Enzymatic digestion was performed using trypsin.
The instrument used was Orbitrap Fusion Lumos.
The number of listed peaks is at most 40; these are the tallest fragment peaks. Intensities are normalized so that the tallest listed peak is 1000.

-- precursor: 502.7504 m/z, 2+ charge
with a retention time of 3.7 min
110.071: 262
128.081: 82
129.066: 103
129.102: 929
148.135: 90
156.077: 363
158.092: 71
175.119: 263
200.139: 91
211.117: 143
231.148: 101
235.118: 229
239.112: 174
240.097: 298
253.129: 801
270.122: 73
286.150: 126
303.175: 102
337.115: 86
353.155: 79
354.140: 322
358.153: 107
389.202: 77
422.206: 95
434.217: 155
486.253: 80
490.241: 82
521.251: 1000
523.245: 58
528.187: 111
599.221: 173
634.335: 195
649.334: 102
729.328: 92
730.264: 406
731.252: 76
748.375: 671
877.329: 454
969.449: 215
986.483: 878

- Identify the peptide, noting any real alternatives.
  QQNISMQR (confidence 99%)

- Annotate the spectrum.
  521.251 (y4), 748.375 (y6), 354.140 (b3-NH3), 240.097 (b2-NH3), 175.119 (y1), 634.335 (y5), 239.112 (b2-H2O), 434.217 (y3), 286.150 (y2-NH3), 303.175 (y2), 353.155 (b3-H2O), 158.092 (y1-NH3)

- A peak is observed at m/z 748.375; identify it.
  Ion: y6. m/z: 748.375. Corresponds to the last 6 residues (NISMQR), charge 1+.

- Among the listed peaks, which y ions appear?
  y1, y2, y3, y4, y5 and y6.